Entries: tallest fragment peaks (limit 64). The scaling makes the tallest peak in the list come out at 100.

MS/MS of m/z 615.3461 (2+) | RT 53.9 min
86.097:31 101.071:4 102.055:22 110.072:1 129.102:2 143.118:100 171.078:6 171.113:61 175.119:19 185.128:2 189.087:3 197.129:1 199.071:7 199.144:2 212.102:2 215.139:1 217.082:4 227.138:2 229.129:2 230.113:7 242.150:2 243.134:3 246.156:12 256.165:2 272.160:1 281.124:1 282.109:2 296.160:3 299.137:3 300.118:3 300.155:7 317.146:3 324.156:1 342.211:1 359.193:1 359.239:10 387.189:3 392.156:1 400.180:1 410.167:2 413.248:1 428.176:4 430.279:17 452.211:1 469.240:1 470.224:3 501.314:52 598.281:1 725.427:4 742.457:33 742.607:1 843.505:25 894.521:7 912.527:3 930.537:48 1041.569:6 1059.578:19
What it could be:
- GLESTQIAALAR, confident
Modified residues: none
Elemental formula: C52H92N16O18
Error: +0.1 ppm
Bond coverage: 9 of 11
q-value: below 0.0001
Measured neutral mass: 1228.678 Da
Order not fixed by the main ion series: G1-L2, Q6-I7
Fragment assignments:
86.097 31 immonium L/I
101.071 4 immonium Q
102.055 22 immonium E
110.072 1 ?
129.102 2 ?
143.118 100 a(2)
171.078 6 int ST-H2O
171.113 61 b(2)
175.119 19 y(1)
185.128 2 int IA
189.087 3 int ST
197.129 1 ?
199.071 7 int ES-H2O
199.144 2 ?
212.102 2 int TQ-H2O
215.139 1 int LE-CO
217.082 4 int ES
227.138 2 ?
229.129 2 y(2)-NH3
230.113 7 int TQ
242.150 2 int QI
243.134 3 int LE
246.156 12 y(2)
256.165 2 int IAA
272.160 1 a(3)
281.124 1 ?
282.109 2 ?
296.160 3 ?
299.137 3 int STQ-H2O
300.118 3 ?
300.155 7 b(3)
317.146 3 int STQ
324.156 1 ?
342.211 1 y(3)-NH3
359.193 1 a(4)
359.239 10 y(3)
387.189 3 b(4)
392.156 1 ?
400.180 1 ?
410.167 2 ?
413.248 1 y(4)-NH3
428.176 4 ?
430.279 17 y(4)
452.211 1 ?
469.240 1 ?
470.224 3 b(5)-H2O
501.314 52 y(5)
598.281 1 b(6)-H2O
725.427 4 y(7)-NH3
742.457 33 y(7)
742.607 1 ?
843.505 25 y(8)
894.521 7 ?
912.527 3 y(9)-H2O
930.537 48 y(9)
1041.569 6 y(10)-H2O
1059.578 19 y(10)

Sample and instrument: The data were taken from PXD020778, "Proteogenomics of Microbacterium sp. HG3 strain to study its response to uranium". Sample origin: Microbacterium sp. Experimental condition: strain: HG3. The proteins had been digested by trypsin. Spectra were acquired on Q Exactive HF.